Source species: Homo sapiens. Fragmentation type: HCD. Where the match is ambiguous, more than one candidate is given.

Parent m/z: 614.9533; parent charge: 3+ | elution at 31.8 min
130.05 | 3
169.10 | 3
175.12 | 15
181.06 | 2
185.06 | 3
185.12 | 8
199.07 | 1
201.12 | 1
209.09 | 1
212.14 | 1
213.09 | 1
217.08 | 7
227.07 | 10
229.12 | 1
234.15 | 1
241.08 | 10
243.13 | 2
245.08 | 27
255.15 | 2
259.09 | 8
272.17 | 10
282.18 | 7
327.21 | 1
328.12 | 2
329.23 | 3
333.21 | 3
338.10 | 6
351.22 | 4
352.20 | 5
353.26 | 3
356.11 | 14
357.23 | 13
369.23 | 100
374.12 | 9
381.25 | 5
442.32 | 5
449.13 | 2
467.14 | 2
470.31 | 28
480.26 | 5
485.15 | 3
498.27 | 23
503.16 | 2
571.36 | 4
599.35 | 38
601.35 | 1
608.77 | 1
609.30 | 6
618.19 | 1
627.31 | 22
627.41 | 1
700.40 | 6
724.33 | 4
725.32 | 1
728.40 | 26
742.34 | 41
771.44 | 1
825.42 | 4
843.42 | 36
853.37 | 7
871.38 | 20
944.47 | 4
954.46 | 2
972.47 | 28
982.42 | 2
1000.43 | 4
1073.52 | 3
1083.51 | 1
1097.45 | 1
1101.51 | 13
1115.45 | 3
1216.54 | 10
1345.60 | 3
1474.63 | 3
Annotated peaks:
175.12  y1
272.17  y2
369.23  y3
185.12  y3²⁺
498.27  y4
627.31  y5
742.34  y6
871.38  y7
1000.43  y8
1115.45  y9
357.23  b3
470.31  b4
599.35  b5
728.40  b6
843.42  b7
972.47  b8
1101.51  b9
1216.54  b10
608.77  b10²⁺
1474.63  b12
255.15  y2-NH3
351.22  y3-H2O
352.20  y3-NH3
480.26  y4-H2O
609.30  y5-H2O
724.33  y6-H2O
853.37  y7-H2O
982.42  y8-H2O
1097.45  y9-H2O
825.42  b7-H2O
954.46  b8-H2O
1083.51  b9-H2O
329.23  a3
442.32  a4
571.36  a5
700.40  a6
944.47  a8
1073.52  a9
201.12  int. SI
217.08  int. ED-CO
227.07  int. ED-H2O
241.08  int. EE-H2O
243.13  int. LE
245.08  int. ED
259.09  int. EE
356.11  int. EED-H2O
374.12  int. EED
503.16  int. EEDE
Hits:
#1 RSILEEDEEDEEPPR, 99%
PTMs: none
Calculated monoisotopic mass: 1841.8279 Da
Error: +5.5 ppm
Matched intensity: 91%
Backbone bonds with an ion: 12 of 14
From protein: PWWP domain-containing DNA repair factor 3A (PWWP3A, Q2TAK8)
Organism: Homo sapiens
Precursor neutral mass: 1841.838 Da
Order not fixed by the main ion series: R1-I3